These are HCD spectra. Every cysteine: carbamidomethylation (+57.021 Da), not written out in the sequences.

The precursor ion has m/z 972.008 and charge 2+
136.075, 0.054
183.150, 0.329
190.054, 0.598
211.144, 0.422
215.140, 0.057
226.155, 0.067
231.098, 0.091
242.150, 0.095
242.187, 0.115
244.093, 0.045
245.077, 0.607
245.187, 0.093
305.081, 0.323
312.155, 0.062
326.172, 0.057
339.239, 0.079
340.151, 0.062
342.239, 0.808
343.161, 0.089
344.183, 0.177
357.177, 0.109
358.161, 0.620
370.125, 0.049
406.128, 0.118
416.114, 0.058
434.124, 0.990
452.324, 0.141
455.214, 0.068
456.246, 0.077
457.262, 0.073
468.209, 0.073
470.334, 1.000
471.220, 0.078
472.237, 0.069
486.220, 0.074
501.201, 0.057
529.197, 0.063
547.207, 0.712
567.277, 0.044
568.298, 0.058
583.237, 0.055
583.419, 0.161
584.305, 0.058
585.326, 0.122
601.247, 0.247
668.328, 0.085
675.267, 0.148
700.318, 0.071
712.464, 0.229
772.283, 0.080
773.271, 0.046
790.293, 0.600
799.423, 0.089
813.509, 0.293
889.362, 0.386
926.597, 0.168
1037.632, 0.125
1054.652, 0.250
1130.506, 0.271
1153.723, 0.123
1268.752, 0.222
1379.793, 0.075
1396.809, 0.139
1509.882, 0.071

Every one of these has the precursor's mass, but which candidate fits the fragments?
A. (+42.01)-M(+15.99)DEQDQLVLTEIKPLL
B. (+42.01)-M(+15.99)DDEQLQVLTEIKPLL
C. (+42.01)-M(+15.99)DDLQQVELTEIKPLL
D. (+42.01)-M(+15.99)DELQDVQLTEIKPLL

D: (+42.01)-M(+15.99)DELQDVQLTEIKPLL. Matching b and y ions: 12 for A, 12 for B, 10 for C and 20 for D.

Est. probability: 0.99
Ions assigned:
y4: 470.334
b3: 434.124
y3: 342.239
b4: 547.207
internal DEL: 358.161
internal DE: 245.077
b6: 790.293
b1: 190.054
internal PL: 211.144
b7: 889.362
internal PL-CO: 183.150
b2: 305.081
y7: 813.509
b9: 1130.506
y9: 1054.652
y6: 712.464
y11: 1268.752
internal LTE: 344.183
y8: 926.597
y5: 583.419
b5: 675.267
y4-H2O: 452.324
y12: 1396.809
y9-NH3: 1037.632
y10: 1153.723
a3: 406.128
internal IK: 242.187
internal LQD: 357.177
internal LQ: 242.150
y2: 245.187
internal TE: 231.098
internal QDV: 343.161
b6-H2O: 772.283
internal IKP: 339.239
internal QDVQ: 471.220
internal LQDV: 456.246
y12-NH3: 1379.793
internal DELQ: 486.220
y13: 1509.882
internal QLTE: 472.237
internal KP: 226.155
b4-H2O: 529.197
internal DEL-H2O: 340.151
b3-H2O: 416.114
internal LTE-H2O: 326.172
internal LT: 215.140
b3-CH4SO: 370.125
b6-NH3: 773.271
internal QD: 244.093